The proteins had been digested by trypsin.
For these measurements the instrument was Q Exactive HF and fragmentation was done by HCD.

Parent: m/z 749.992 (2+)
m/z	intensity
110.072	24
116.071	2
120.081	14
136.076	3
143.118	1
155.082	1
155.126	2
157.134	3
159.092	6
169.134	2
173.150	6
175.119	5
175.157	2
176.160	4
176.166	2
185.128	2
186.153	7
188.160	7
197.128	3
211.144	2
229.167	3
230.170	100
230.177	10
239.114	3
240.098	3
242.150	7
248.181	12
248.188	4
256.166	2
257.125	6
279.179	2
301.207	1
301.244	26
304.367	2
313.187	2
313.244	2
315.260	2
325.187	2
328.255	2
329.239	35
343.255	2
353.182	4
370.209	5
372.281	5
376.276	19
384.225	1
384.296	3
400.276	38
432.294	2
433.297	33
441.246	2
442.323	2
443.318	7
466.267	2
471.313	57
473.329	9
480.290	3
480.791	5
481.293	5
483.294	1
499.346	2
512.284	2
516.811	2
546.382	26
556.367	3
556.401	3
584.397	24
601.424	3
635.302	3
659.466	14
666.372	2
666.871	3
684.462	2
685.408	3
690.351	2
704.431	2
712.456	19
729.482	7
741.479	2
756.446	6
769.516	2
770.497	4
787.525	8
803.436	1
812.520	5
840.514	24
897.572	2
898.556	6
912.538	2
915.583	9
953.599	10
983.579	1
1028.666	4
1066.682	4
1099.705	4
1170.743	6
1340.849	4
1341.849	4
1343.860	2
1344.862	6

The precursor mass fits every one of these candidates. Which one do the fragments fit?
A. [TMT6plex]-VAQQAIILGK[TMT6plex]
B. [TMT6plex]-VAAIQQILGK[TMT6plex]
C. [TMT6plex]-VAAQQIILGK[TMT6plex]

Option: B; peptide: [TMT6plex]-VAAIQQILGK[TMT6plex]. Totals of matched b and y ions: 11 for A, 17 for B and 13 for C.

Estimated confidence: confident, 99%
Assigned peaks: {"y1": 376.276, "y2": 433.297, "y3": 546.382, "y4": 659.466, "y5": 787.525, "y6": 915.583, "y7": 1028.666, "y8": 1099.705, "y9": 1170.743, "b1": 329.239, "b2": 400.276, "b3": 471.313, "b4": 584.397, "b5": 712.456, "b6": 840.514, "b7": 953.599, "b8": 1066.682, "y5-NH3": 770.497, "y6-NH3": 898.556, "a1": 301.244, "a2": 372.281, "a3": 443.318, "a4": 556.401, "a5": 684.462, "a6": 812.520, "prec-NH3++": 741.479, "AI-CO internal": 157.134, "AI internal": 185.128, "IQ internal": 242.150, "AAI internal": 256.166, "QQ internal": 257.125, "AIQ internal": 313.187, "IQQ internal": 370.209, "AAIQ internal": 384.225, "AIQQ internal": 441.246, "IQQI internal": 483.294, "whole tag": 230.170}